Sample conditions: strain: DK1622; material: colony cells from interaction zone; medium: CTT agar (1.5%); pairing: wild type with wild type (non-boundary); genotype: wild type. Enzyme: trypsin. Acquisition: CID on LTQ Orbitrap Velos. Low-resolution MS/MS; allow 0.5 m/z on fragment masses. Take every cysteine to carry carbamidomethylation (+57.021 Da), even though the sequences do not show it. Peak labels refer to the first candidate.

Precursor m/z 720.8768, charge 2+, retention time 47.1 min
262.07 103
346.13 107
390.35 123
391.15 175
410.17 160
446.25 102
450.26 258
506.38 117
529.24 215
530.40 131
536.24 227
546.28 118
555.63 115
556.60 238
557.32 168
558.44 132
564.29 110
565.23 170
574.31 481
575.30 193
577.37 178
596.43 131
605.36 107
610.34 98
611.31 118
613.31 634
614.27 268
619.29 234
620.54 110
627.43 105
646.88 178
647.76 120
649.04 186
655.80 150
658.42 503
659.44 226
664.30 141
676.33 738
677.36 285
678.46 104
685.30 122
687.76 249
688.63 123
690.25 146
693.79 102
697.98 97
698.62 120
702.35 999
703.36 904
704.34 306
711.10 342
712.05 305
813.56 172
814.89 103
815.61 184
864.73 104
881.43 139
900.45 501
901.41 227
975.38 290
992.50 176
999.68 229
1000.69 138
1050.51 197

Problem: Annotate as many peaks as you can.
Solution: 262.07: y2 | 391.15: y3 | 506.38: y4 | 564.29: y10^2 | 577.37: y5 | 610.34: b6-H2O | 611.31: b6-NH3 | 664.30: y12^2 | 676.33: y6 | 677.36: y6 iso1 | 813.56: y7 | 900.45: y8 | 901.41: y8 iso1 | 999.68: y9 | 1000.69: y9 iso1 | 1050.51: b10

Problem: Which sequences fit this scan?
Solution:
#1 ITVQVSHVADESR: confident, 99%